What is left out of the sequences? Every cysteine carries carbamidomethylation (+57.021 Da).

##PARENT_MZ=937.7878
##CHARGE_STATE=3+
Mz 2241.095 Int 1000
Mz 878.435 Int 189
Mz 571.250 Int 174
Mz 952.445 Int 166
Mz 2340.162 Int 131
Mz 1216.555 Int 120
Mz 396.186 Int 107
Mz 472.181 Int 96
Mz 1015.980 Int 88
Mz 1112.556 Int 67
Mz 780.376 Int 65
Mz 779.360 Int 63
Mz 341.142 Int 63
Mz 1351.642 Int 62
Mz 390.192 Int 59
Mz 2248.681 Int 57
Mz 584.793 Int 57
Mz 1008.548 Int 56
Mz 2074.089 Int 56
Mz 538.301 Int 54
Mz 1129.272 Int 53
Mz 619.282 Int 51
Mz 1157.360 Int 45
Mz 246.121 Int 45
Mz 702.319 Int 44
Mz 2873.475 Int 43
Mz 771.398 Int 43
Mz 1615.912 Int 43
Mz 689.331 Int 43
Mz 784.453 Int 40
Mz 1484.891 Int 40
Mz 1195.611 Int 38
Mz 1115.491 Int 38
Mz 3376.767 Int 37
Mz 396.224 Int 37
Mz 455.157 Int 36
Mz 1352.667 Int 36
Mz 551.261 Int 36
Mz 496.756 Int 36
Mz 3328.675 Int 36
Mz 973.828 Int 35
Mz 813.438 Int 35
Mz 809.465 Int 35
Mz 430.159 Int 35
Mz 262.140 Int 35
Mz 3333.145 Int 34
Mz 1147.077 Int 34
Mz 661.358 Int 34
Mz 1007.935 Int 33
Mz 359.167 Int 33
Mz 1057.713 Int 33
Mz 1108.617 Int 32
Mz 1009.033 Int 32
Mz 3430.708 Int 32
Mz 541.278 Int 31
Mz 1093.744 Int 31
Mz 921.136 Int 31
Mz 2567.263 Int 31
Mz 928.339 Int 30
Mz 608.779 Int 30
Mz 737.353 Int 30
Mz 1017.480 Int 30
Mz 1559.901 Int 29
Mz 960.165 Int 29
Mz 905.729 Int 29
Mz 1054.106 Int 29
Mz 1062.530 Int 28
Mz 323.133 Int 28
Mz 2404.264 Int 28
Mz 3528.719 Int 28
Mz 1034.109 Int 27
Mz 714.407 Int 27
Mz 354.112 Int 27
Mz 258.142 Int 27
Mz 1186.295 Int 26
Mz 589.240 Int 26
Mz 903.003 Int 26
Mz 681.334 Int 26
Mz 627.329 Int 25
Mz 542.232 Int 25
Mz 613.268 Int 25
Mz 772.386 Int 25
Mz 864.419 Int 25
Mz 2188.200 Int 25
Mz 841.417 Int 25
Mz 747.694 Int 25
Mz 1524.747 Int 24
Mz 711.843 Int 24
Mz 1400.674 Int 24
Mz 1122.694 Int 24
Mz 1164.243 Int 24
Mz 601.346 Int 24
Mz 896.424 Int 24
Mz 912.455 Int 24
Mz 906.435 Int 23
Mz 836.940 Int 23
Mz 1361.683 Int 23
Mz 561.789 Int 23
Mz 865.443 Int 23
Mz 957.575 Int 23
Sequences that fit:
#1 ENPMVPIGCLGTAAALTYGLYCFHR, strong
Modifications: only the fixed ones; Elemental formula: C125H191N33O35S3; Theoretical neutral mass: 2810.3342 Da; Matched intensity: 41%; Bond coverage: 9 of 24; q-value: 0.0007; Protein match: HIG1 domain family member 2A (Higd2a, Q9CQJ1); Precursor neutral mass: 2810.342 Da
Ions assigned:
619.282	y4
952.445	y7
1115.491	y8
1216.555	y9
608.779	y9++
1400.674	y11
1015.980	y18++
2241.095	y20
2340.162	y21
341.142	b3
472.181	b4
571.250	b5
1524.747	y13-H2O
323.133	b3-H2O
455.157	b4-NH3
538.301	internal-PMVPI
541.278	internal-PIGCL

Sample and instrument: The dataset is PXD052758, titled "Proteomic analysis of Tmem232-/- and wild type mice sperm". This one is from Mus musculus. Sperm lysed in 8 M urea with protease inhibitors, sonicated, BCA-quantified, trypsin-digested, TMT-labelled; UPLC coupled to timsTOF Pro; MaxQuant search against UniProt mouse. Sample conditions: material: sperm from caudal epididymis; time: 8 weeks old; multiplexed genotypes: Tmem232 knockout and wild type. Enzyme: trypsin. The mass spectrometer was timsTOF Pro. Fragments with a clear isotope pattern were recalculated as singly charged ions.